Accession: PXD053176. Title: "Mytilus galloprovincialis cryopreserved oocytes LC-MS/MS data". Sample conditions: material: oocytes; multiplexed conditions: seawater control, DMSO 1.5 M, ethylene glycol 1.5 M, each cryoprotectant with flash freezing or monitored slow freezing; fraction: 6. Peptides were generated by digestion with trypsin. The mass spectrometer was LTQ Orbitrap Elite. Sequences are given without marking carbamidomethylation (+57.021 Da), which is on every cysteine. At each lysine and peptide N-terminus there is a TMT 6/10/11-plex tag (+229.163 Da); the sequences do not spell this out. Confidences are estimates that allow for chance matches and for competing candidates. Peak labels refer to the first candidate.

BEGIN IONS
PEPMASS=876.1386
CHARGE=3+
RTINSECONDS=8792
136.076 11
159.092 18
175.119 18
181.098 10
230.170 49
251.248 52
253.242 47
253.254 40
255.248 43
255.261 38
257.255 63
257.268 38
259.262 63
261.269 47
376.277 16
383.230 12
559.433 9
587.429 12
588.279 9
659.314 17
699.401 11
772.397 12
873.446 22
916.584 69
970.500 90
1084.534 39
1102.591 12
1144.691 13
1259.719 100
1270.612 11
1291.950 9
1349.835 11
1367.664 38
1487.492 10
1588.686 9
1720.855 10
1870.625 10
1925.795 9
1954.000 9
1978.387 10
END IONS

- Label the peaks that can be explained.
  136.08 is Y immonium, 159.09 is W immonium, 175.12 is y1, 230.17 is whole tag, 383.23 is int(PTLA), 559.43 is a1, 587.43 is b1, 588.28 is y4, 659.31 is y5, 772.40 is y6, 873.45 is y7, 916.58 is b4, 970.50 is y8, 1084.53 is y9, 1144.69 is b6, 1259.72 is b7, 1270.61 is y10, 1367.66 is y11

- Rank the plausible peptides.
  KLTDIDDPWNPTLAYYSR, near certain, 99%

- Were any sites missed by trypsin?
  Cleavage did not occur after K1; the total is 1.

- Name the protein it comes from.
  Cyclin B (MGAL_10B047004, A0A8B6DAV5), residues 392 to 409.